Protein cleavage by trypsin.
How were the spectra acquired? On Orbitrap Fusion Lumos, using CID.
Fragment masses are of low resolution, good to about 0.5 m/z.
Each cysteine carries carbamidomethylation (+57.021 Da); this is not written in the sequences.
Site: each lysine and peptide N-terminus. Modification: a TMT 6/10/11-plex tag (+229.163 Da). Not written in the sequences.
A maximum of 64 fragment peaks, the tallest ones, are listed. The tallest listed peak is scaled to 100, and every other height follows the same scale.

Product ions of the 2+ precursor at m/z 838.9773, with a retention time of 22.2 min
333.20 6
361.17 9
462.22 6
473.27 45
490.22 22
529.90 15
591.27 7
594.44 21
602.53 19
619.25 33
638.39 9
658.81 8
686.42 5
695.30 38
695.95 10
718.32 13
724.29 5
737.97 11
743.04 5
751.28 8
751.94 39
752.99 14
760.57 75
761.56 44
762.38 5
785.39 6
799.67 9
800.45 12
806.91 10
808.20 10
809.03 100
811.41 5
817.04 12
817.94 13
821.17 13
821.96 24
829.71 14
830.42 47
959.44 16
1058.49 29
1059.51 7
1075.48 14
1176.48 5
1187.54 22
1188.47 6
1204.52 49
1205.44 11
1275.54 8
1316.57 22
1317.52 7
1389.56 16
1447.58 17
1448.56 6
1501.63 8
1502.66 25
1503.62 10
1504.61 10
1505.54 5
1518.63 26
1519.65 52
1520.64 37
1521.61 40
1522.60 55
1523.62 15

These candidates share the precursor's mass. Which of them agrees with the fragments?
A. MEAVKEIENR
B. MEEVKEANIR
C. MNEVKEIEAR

B

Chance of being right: 99%
Matched peaks: [(1204.52, "b6"), (473.27, "y4"), (751.94, "b9^2"), (695.30, "b8^2"), (619.25, "b3"), (1058.49, "y7"), (1502.66, "b9"), (1187.54, "y8"), (490.22, "b2"), (1316.57, "y9"), (594.44, "y8^2"), (959.44, "y6"), (1389.56, "b8"), (529.90, "y7^2"), (1075.48, "b5"), (829.71, "prec-H2O^2"), (718.32, "b4"), (1205.44, "b6 13C"), (1503.62, "b9 13C"), (361.17, "b1"), (638.39, "b7^2"), (1275.54, "b7"), (658.81, "y9^2"), (1317.52, "y9 13C"), (1059.51, "y7 13C"), (591.27, "a3"), (1188.47, "y8 13C"), (462.22, "a2"), (333.20, "a1"), (1176.48, "a6")]